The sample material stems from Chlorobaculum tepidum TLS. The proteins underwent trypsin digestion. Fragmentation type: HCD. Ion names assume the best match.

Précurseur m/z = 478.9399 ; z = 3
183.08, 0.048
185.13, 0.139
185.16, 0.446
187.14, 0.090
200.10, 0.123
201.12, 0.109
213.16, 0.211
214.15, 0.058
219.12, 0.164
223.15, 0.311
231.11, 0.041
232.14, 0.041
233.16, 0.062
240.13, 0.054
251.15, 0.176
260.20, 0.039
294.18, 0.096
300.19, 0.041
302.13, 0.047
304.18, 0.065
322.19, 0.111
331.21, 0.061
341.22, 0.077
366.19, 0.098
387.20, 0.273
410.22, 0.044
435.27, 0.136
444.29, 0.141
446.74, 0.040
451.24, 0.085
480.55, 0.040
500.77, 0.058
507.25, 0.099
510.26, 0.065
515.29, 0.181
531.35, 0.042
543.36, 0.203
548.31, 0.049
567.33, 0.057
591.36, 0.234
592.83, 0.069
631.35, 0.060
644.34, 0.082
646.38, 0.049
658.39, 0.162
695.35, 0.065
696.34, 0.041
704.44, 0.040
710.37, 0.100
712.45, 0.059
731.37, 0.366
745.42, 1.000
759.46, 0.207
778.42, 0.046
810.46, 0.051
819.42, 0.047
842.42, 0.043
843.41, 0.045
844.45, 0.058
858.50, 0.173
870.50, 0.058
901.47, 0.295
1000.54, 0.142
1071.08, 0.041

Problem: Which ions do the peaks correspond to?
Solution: 387.20 is y3 +PDR; 515.29 is y4 +K; 644.34 is y5 +E; 731.37 is y6 +S; 366.19 is y6^2; 844.45 is y7 +I; 901.47 is y8 +G; 451.24 is y8^2; 1000.54 is y9 +V; 500.77 is y9^2; 592.83 is y11^2 +AI; 251.15 is b2 +HI; 322.19 is b3 +A; 435.27 is b4 +I; 591.36 is b6 +VG; 704.44 is b7 +I; 548.31 is y10-18^2; 304.18 is b3-18; 223.15 is a2; 341.22 is int(AIVG)

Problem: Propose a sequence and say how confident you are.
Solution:
- HIAIVGISEKPDR (confidence 0.99)
Probably mixed in: VLSDVIVGR [z=2] - 213.16 is b2; 232.14 is y2; 300.19 is b3; 331.21 is y3; 444.29 is y4; 543.36 is y5; 658.39 is y6; 745.42 is y7; 858.50 is y8